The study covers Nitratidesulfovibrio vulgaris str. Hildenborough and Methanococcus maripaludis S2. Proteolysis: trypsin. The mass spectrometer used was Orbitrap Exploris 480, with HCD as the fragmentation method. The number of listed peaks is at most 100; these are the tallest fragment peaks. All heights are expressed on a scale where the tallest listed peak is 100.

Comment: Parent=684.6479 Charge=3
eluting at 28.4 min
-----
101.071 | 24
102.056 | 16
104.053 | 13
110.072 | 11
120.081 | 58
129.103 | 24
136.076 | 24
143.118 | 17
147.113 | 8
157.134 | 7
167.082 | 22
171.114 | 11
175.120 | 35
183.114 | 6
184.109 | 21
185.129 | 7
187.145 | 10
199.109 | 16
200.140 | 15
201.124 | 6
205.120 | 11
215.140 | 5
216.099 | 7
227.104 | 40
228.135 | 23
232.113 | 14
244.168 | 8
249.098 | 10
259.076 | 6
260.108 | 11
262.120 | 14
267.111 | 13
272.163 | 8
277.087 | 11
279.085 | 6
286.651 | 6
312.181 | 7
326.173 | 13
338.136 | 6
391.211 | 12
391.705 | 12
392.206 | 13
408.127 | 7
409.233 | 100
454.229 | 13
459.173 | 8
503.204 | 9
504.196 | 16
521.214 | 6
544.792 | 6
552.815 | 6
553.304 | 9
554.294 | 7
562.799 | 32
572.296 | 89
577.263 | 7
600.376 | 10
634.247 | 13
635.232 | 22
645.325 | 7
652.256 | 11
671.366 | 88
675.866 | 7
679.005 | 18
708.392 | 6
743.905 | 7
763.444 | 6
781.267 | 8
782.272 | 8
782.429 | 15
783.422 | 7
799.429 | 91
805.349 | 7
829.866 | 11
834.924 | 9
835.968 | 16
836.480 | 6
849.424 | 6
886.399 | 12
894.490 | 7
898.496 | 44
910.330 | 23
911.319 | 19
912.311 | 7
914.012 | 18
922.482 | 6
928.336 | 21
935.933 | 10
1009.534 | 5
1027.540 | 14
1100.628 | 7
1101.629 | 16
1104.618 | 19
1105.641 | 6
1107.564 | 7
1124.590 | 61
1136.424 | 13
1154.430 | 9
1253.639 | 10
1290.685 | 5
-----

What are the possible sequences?
QMFNMM[+15.9949]EPEVQVYPHR
Reliability: secure

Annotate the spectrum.
- a1, 101.071
- imm. E, 102.056
- imm. M, 104.053
- imm. H, 110.072
- imm. F, 120.081
- imm. Y, 136.076
- y1, 175.120
- internal EP-CO, 199.109
- internal VQ-CO, 200.140
- y3 2+, 205.120
- internal EP, 227.104
- internal VQ, 228.135
- a2, 232.113
- internal M[+15.9949]E-H2O, 259.076
- b2, 260.108
- internal FN, 262.120
- internal M[+15.9949]E, 277.087
- internal MM[+15.9949], 279.085
- y4 2+, 286.651
- y2, 312.181
- internal PEV, 326.173
- y6-NH3 2+, 391.705
- y3-NH3, 392.206
- internal MM[+15.9949]E, 408.127
- y3, 409.233
- internal PEVQ, 454.229
- b4-H2O, 503.204
- b4-NH3, 504.196
- b4, 521.214
- internal PEVQV, 553.304
- y9 2+, 562.799
- y4, 572.296
- b5-H2O, 634.247
- b5-NH3, 635.232
- b5, 652.256
- y5, 671.366
- b6-NH3, 782.272
- y6, 799.429
- y7, 898.496
- b7-H2O, 910.330
- b7-NH3, 911.319
- b7, 928.336
- y8-H2O, 1009.534
- y8, 1027.540
- y9-NH3, 1107.564
- y9, 1124.590
- b9-H2O, 1136.424
- b9, 1154.430
- y10, 1253.639

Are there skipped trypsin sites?
There are none.